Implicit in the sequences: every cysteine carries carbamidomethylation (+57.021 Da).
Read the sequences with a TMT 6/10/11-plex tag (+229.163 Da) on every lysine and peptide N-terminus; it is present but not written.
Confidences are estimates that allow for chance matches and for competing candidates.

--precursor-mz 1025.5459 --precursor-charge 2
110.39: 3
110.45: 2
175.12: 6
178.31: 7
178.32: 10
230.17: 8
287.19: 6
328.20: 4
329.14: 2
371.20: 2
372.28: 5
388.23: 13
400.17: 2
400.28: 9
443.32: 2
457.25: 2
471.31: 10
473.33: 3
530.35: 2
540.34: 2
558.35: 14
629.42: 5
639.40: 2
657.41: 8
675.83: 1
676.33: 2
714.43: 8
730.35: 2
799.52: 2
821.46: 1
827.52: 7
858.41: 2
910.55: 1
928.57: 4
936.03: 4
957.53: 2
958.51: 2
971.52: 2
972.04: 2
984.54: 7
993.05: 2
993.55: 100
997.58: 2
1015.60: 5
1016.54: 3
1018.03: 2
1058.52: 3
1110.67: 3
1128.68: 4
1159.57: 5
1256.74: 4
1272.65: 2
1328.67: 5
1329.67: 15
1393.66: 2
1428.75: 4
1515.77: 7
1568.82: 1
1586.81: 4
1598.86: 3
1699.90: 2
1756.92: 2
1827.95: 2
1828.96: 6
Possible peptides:
1. GLASVGLTSLQSGM[+15.9949]DNVR - 0.99
Modified residues: oxidation on M14 | Calculated mass: 2049.0727 Da | Explained intensity: 78% | Cleavages seen: 13 of 17 | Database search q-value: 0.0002 | Measured neutral mass: 2049.077 Da
Fragment matches:
m/z 175.12: y1
m/z 230.17: cleaved tag
m/z 287.19: b1
m/z 371.20: y3-NH3
m/z 372.28: a2
m/z 388.23: y3
m/z 400.28: b2
m/z 443.32: a3
m/z 471.31: b3
m/z 530.35: a4
m/z 540.34: b4-H2O
m/z 558.35: b4
m/z 629.42: a5
m/z 639.40: b5-H2O
m/z 657.41: b5
m/z 714.43: b6
m/z 730.35: y7-CH4SO
m/z 799.52: a7
m/z 827.52: b7
m/z 858.41: y8-CH4SO
m/z 910.55: b8-H2O
m/z 928.57: b8
m/z 993.55: prec-CH4SO++
m/z 997.58: b9-H2O
m/z 1015.60: b9
m/z 1016.54: prec-H2O++
m/z 1058.52: y10-CH4SO
m/z 1110.67: b10-H2O
m/z 1128.68: b10
m/z 1159.57: y11-CH4SO
m/z 1256.74: b11
m/z 1272.65: y12-CH4SO
m/z 1329.67: y13-CH4SO
m/z 1393.66: y13
m/z 1428.75: y14-CH4SO
m/z 1515.77: y15-CH4SO
m/z 1586.81: y16-CH4SO
m/z 1598.86: b15-CH4SO
m/z 1699.90: y17-CH4SO

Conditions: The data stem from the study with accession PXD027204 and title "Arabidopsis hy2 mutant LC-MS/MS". The sample was sourced from Arabidopsis thaliana. Sample details: strain: Col-4; material: seedlings; genotype: wild type; medium: half-strength Murashige and Skoog, 1% sucrose, agar; fraction: 5. The proteins were cleaved with trypsin. Tandem mass spectra were obtained on Orbitrap Fusion Lumos by means of HCD fragmentation.